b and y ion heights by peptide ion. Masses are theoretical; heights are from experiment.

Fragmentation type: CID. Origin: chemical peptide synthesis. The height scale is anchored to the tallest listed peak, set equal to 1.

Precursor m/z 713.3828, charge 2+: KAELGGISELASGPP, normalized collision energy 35
BEGIN PEAKS
200.139 0.03 <b2>
213.123 0.24 <y2>
270.145 0.21 <y3>
329.182 0.04 <b3>
335.200 0.01 <b7 2+>
357.177 0.36 <y4>
378.716 0.02 <b8 2+>
428.214 0.11 <y5>
442.266 0.10 <b4>
499.287 0.05 <b5>
535.298 0.26 <b11 2+>
541.298 0.25 <y6>
607.325 0.13 <b13 2+>
655.851 0.62 <b14 2+>
669.393 0.66 <b7>
670.341 0.28 <y7>
756.425 0.08 <b8>
757.373 0.25 <y8>
870.457 0.09 <y9>
885.468 0.17 <b9>
927.478 0.07 <y10>
984.500 0.10 <y11>
998.552 0.21 <b10>
1069.589 0.39 <b11>
1097.584 0.07 <y12>
1156.621 0.31 <b12>
1213.642 1.00 <b13>
1226.626 0.01 <y13>
1297.663 0.02 <y14>
1310.695 0.08 <b14>
END PEAKS

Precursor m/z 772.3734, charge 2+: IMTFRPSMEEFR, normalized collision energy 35
BEGIN PEAKS
245.132 0.02 <b2>
322.187 0.50 <y2>
346.180 0.03 <b3>
417.221 0.01 <b7 2+>
448.203 0.02 <y7 2+>
451.230 0.15 <y3>
493.248 0.13 <b4>
526.253 0.05 <y8 2+>
547.262 0.04 <b9 2+>
580.273 0.05 <y4>
599.787 0.12 <y9 2+>
649.349 0.20 <b5>
650.311 0.15 <y10 2+>
685.318 0.12 <b11 2+>
711.313 0.05 <y5>
746.402 0.01 <b6>
798.345 0.02 <y6>
833.434 0.02 <b7>
895.398 0.65 <y7>
964.474 0.10 <b8>
1051.499 0.01 <y8>
1093.517 0.39 <b9>
1198.567 0.01 <y9>
1222.559 1.00 <b10>
1299.615 0.03 <y10>
1369.628 0.11 <b11>
END PEAKS

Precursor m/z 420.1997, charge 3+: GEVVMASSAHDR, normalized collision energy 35
BEGIN PEAKS
175.119 0.01 <y1>
187.071 0.20 <b2>
214.106 0.01 <y3 2+>
286.140 0.12 <b3>
290.146 0.01 <y2>
293.141 0.02 <y5 2+>
336.657 0.03 <y6 2+>
372.175 0.09 <y7 2+>
385.208 0.06 <b4>
427.205 0.01 <y3>
437.695 0.32 <y8 2+>
485.227 0.01 <b10 2+>
487.230 0.90 <y9 2+>
498.242 0.01 <y4>
516.249 0.02 <b5>
536.764 1.00 <y10 2+>
585.274 0.01 <y5>
587.286 0.01 <b6>
601.285 0.01 <y11 2+>
672.306 0.01 <y6>
674.318 0.01 <b7>
743.343 0.01 <y7>
761.350 0.01 <b8>
832.387 0.01 <b9>
874.384 0.01 <y8>
969.446 0.01 <b10>
973.452 0.01 <y9>
END PEAKS

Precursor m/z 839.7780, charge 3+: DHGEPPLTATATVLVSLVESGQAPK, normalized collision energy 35
BEGIN PEAKS
244.166 0.05 <y2>
253.093 0.01 <b2>
268.609 0.01 <b5 2+>
294.161 0.01 <y6 2+>
310.115 0.01 <b3>
315.203 0.11 <y3>
317.135 0.01 <b6 2+>
408.217 0.02 <y8 2+>
424.201 0.01 <b8 2+>
439.157 0.02 <b4>
443.261 0.03 <y4>
459.719 0.01 <b9 2+>
500.283 0.14 <y5>
510.243 0.02 <b10 2+>
536.210 0.02 <b5>
557.809 0.01 <y11 2+>
587.315 0.16 <y6>
596.286 0.02 <b12 2+>
614.351 0.01 <y12 2+>
633.263 0.02 <b6>
645.820 0.10 <b13 2+>
663.885 0.01 <y13 2+>
702.362 0.12 <b14 2+>
714.409 0.02 <y14 2+>
716.357 0.16 <y7>
746.347 0.06 <b7>
751.896 0.13 <b15 2+>
795.412 0.14 <b16 2+>
800.451 0.03 <y16 2+>
815.426 0.28 <y8>
851.954 0.02 <b17 2+>
886.494 0.01 <y18 2+>
901.488 0.22 <b18 2+>
918.432 0.02 <b9>
928.510 0.06 <y9>
966.010 0.09 <b19 2+>
991.562 0.03 <y20 2+>
1009.526 0.18 <b20 2+>
1015.542 0.11 <y10>
1019.479 0.02 <b10>
1038.036 0.10 <b21 2+>
1040.088 0.01 <y21 2+>
1090.516 0.04 <b11>
1102.066 0.72 <b22 2+>
1104.610 0.04 <y22 2+>
1114.610 0.05 <y11>
1137.584 1.00 <b23 2+>
1191.564 0.01 <b12>
1201.650 0.01 <y24 2+>
1227.694 0.03 <y12>
1290.632 0.04 <b13>
1326.763 0.01 <y13>
1403.717 0.01 <b14>
1427.810 0.01 <y14>
1502.785 0.04 <b15>
1589.817 0.01 <b16>
1702.901 0.01 <b17>
1771.980 0.01 <y18>
1801.969 0.01 <b18>
END PEAKS

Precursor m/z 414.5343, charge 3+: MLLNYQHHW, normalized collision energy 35
BEGIN PEAKS
171.582 0.05 <y2 2+>
205.097 0.10 <y1>
240.111 0.01 <y3 2+>
245.132 0.14 <b2>
304.140 0.01 <y4 2+>
342.156 0.01 <y2>
358.216 0.02 <b3>
442.694 0.07 <y6 2+>
450.723 0.01 <b7 2+>
472.259 0.01 <b4>
479.215 0.02 <y3>
499.236 1.00 <y7 2+>
519.253 0.10 <b8 2+>
555.778 0.78 <y8 2+>
607.274 0.04 <y4>
635.322 0.01 <b5>
763.381 0.01 <b6>
770.337 0.01 <y5>
884.380 0.01 <y6>
900.440 0.01 <b7>
END PEAKS

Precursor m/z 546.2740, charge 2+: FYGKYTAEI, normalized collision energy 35
BEGIN PEAKS
261.145 0.04 <y2>
311.139 0.28 <b2>
330.163 0.01 <b5 2+>
332.182 0.02 <y3>
368.160 0.02 <b3>
391.208 0.01 <y7 2+>
416.205 0.02 <b7 2+>
433.229 0.03 <y4>
480.727 0.45 <b8 2+>
496.255 0.06 <b4>
596.293 0.03 <y5>
659.319 0.02 <b5>
724.388 0.02 <y6>
760.366 0.07 <b6>
781.409 1.00 <y7>
831.404 0.17 <b7>
944.472 0.05 <y8>
960.446 0.35 <b8>
END PEAKS

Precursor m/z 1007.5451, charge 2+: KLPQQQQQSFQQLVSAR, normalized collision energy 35
BEGIN PEAKS
333.188 0.09 <y3>
339.239 0.01 <b3>
432.257 0.06 <y4>
467.298 0.01 <b4>
518.283 0.01 <y9 2+>
545.341 0.05 <y5>
582.312 0.01 <y10 2+>
595.356 0.01 <b5>
607.320 0.01 <b10 2+>
646.341 0.01 <y11 2+>
671.349 0.01 <b11 2+>
673.399 0.07 <y6>
710.371 0.01 <y12 2+>
723.415 0.01 <b6>
735.378 0.01 <b12 2+>
774.400 0.02 <y13 2+>
801.458 0.08 <y7>
838.429 0.01 <y14 2+>
841.455 0.01 <b14 2+>
851.473 0.02 <b7>
886.956 1.00 <y15 2+>
920.489 0.01 <b16 2+>
943.498 0.20 <y16 2+>
948.526 0.07 <y8>
979.532 0.04 <b8>
1035.558 0.17 <y9>
1066.564 0.01 <b9>
1163.617 0.12 <y10>
1213.632 0.03 <b10>
1291.675 0.12 <y11>
1341.691 0.04 <b11>
1419.734 0.10 <y12>
1469.750 0.01 <b12>
1547.792 0.07 <y13>
1582.834 0.02 <b13>
1675.851 0.01 <y14>
1681.902 0.04 <b14>
1768.934 0.01 <b15>
1772.904 0.03 <y15>
1839.971 0.01 <b16>
1885.988 0.01 <y16>
END PEAKS

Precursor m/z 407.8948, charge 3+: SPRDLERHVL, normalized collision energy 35
BEGIN PEAKS
132.102 0.03 <y1>
171.100 0.01 <b3 2+>
185.092 0.01 <b2>
228.614 0.01 <b4 2+>
231.170 0.05 <y2>
262.669 0.04 <y4 2+>
285.156 0.01 <b5 2+>
327.190 0.02 <y5 2+>
341.193 0.01 <b3>
349.677 0.01 <b6 2+>
368.229 0.01 <y3>
383.732 0.24 <y6 2+>
427.728 0.06 <b7 2+>
441.246 0.01 <y7 2+>
456.220 0.20 <b4>
496.257 1.00 <b8 2+>
519.296 0.01 <y8 2+>
524.330 0.02 <y4>
545.791 0.67 <b9 2+>
567.823 0.02 <y9 2+>
569.304 0.01 <b5>
653.373 0.01 <y5>
698.347 0.03 <b6>
766.457 0.01 <y6>
854.448 0.01 <b7>
881.484 0.01 <y7>
991.507 0.01 <b8>
END PEAKS

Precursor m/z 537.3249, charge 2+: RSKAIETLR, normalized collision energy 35
BEGIN PEAKS
175.119 0.90 <y1>
222.140 0.01 <b4 2+>
244.140 0.61 <b2>
288.203 0.36 <y2>
316.192 0.05 <y5 2+>
343.203 0.11 <b6 2+>
372.235 0.26 <b3>
389.251 1.00 <y3>
443.272 0.34 <b4>
450.269 0.35 <b8 2+>
459.274 0.76 <y8 2+>
518.293 0.86 <y4>
556.357 0.17 <b5>
631.377 0.61 <y5>
685.399 0.98 <b6>
702.414 0.32 <y6>
786.447 0.19 <b7>
830.509 0.88 <y7>
899.531 0.83 <b8>
917.541 0.75 <y8>
END PEAKS

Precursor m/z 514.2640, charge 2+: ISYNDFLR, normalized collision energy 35
BEGIN PEAKS
175.119 0.06 <y1>
201.123 0.20 <b2>
288.203 0.07 <y2>
332.674 0.01 <y5 2+>
364.187 0.01 <b3>
414.206 0.19 <y6 2+>
435.271 0.15 <y3>
457.722 0.05 <y7 2+>
478.230 0.04 <b4>
550.298 0.15 <y4>
593.257 0.07 <b5>
664.341 0.32 <y5>
740.325 0.02 <b6>
827.405 1.00 <y6>
853.409 0.03 <b7>
914.437 0.46 <y7>
END PEAKS

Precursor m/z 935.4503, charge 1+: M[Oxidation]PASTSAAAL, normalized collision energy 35
BEGIN PEAKS
274.176 0.01 <y3>
316.133 0.05 <b3>
403.165 0.03 <b4>
432.245 0.01 <y5>
504.212 0.06 <b5>
533.293 0.04 <y6>
591.244 0.08 <b6>
620.325 0.19 <y7>
662.281 0.18 <b7>
691.362 0.07 <y8>
733.319 0.53 <b8>
788.415 0.02 <y9>
804.356 1.00 <b9>
END PEAKS

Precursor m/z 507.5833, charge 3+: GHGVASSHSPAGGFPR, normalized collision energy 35
BEGIN PEAKS
175.119 0.01 <y1>
195.088 0.30 <b2>
252.109 0.05 <b3>
255.127 0.01 <b6 2+>
267.145 0.01 <y5 2+>
272.172 0.02 <y2>
302.664 0.01 <y6 2+>
351.178 0.65 <b4>
351.190 0.65 <y7 2+>
367.172 0.21 <b8 2+>
394.706 0.18 <y8 2+>
410.688 0.81 <b9 2+>
419.240 0.01 <y3>
422.215 0.04 <b5>
459.215 0.02 <b10 2+>
463.236 0.05 <y9 2+>
476.262 0.05 <y4>
494.733 0.07 <b11 2+>
506.752 0.01 <y10 2+>
509.247 0.01 <b6>
523.244 0.02 <b12 2+>
533.283 0.16 <y5>
550.268 0.06 <y11 2+>
551.755 0.01 <b13 2+>
585.786 0.19 <y12 2+>
596.279 0.05 <b7>
604.320 0.12 <y6>
625.289 0.03 <b14 2+>
635.320 0.13 <y13 2+>
663.831 1.00 <y14 2+>
701.373 0.90 <y7>
733.338 0.06 <b8>
788.405 0.21 <y8>
820.370 0.17 <b9>
917.422 0.01 <b10>
925.464 0.01 <y9>
988.460 0.01 <b11>
1012.496 0.01 <y10>
1099.528 0.01 <y11>
1102.502 0.01 <b13>
END PEAKS

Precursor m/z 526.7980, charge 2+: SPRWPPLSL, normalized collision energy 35
BEGIN PEAKS
185.092 0.01 <b2>
219.134 0.30 <y2>
264.140 0.01 <b4 2+>
312.666 0.04 <b5 2+>
332.218 0.01 <y3>
341.193 0.17 <b3>
361.193 0.06 <b6 2+>
417.735 0.15 <b7 2+>
429.271 0.17 <y4>
434.756 0.01 <y7 2+>
461.251 1.00 <b8 2+>
483.282 0.05 <y8 2+>
526.324 0.01 <y5>
527.273 0.01 <b4>
624.325 0.11 <b5>
712.403 0.07 <y6>
721.378 0.01 <b6>
834.462 0.67 <b7>
868.504 0.02 <y7>
921.494 0.10 <b8>
965.557 0.01 <y8>
END PEAKS